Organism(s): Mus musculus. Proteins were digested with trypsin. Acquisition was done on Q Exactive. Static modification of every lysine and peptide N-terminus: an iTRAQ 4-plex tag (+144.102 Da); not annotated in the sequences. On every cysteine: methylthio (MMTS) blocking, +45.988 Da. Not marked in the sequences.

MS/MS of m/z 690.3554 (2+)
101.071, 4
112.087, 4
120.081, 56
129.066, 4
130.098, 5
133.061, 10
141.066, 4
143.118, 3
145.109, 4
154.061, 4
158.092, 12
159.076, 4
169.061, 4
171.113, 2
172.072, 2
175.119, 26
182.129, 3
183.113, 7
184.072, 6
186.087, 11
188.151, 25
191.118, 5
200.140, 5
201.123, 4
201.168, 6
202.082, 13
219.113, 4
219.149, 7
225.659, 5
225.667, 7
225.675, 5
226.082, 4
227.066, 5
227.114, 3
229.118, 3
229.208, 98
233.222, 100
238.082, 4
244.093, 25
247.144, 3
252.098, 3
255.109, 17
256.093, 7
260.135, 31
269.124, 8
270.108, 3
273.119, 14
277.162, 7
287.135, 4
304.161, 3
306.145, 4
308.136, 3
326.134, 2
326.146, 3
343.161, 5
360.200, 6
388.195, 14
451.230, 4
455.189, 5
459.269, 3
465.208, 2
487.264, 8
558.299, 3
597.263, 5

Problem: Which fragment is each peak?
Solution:
175.119,y1
304.161,y2
260.135,b1
388.195,b2
487.264,b3
558.299,b4
158.092,y1-NH3
287.135,y2-NH3
360.200,a2
459.269,a3
255.109,int. ANS-H2O
273.119,int. ANS
306.145,int. SAF
101.071,imm(Q)
112.087,imm(R-NH3)
120.081,imm(F)
145.109,intact tag

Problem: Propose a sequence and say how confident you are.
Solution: DQVANSAFVER (99%)

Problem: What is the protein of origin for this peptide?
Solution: Heat shock protein HSP 90-alpha (Hsp90aa1, P07901), residues 501 to 511.